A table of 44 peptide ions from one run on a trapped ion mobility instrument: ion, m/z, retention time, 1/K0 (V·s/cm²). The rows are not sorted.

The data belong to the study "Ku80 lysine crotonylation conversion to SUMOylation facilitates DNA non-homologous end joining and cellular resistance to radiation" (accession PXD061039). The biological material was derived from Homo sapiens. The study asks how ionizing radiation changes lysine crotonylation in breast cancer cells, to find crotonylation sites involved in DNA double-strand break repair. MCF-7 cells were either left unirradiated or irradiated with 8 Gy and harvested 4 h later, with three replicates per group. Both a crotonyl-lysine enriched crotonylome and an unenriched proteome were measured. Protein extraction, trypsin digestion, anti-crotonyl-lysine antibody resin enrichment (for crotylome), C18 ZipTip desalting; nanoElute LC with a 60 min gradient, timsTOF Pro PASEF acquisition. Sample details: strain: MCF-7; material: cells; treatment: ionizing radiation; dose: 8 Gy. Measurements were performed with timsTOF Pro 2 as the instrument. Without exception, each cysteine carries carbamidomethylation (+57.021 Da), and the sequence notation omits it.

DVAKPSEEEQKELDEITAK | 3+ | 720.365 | 27.4 min | 0.936
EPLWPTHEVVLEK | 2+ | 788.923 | 40.4 min | 1.075
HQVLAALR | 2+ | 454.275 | 9.0 min | 0.838
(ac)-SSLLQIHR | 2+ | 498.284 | 14.2 min | 0.849
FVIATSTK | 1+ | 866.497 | 14.8 min | 1.150
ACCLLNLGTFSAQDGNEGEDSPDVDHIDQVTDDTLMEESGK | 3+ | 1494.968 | 73.9 min | 1.175
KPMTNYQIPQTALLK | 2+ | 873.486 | 36.5 min | 1.109
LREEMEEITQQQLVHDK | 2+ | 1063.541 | 26.9 min | 1.264
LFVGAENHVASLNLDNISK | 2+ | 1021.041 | 48.5 min | 1.218
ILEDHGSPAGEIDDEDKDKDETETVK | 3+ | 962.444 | 17.0 min | 1.007
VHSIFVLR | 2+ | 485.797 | 26.0 min | 0.854
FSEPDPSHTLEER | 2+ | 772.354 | 21.4 min | 1.044
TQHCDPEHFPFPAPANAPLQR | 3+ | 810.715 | 37.8 min | 0.940
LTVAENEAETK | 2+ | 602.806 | 8.4 min | 0.897
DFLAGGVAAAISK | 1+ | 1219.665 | 52.3 min | 0.796
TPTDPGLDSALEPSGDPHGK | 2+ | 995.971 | 24.5 min | 1.155
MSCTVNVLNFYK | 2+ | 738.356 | 51.6 min | 1.015
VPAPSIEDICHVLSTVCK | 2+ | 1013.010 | 68.9 min | 1.253
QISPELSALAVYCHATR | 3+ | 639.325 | 47.9 min | 0.947
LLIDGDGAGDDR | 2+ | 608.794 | 22.1 min | 0.931
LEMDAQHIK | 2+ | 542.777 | 9.6 min | 0.894
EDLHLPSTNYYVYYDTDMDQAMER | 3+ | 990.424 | 63.0 min | 1.043
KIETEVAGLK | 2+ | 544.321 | 11.3 min | 0.890
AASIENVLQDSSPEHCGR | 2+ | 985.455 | 29.6 min | 1.180
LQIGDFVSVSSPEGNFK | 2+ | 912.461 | 62.3 min | 1.128
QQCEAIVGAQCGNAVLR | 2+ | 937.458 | 28.3 min | 1.121
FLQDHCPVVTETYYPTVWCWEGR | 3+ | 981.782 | 67.3 min | 1.011
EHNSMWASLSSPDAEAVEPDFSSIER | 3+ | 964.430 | 63.2 min | 1.007
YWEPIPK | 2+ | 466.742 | 28.1 min | 0.832
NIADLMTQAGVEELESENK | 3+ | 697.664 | 67.3 min | 0.946
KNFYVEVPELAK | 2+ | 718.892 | 39.2 min | 1.026
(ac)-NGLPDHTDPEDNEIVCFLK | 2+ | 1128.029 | 63.2 min | 1.246
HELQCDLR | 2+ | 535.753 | 6.3 min | 0.878
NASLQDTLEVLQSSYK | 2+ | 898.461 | 63.0 min | 1.111
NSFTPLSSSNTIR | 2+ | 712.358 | 27.4 min | 1.000
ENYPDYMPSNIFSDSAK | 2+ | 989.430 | 57.0 min | 1.170
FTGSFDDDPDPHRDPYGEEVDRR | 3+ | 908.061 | 22.4 min | 0.992
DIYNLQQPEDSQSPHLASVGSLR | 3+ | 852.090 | 46.6 min | 0.966
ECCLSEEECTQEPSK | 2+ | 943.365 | 10.1 min | 1.103
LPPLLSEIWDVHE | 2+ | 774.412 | 82.2 min | 1.064
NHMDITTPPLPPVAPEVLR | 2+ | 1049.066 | 61.9 min | 1.220
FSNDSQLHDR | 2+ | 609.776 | 4.0 min | 0.918
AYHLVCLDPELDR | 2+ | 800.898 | 40.9 min | 1.063
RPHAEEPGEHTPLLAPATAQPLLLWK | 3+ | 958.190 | 54.5 min | 1.048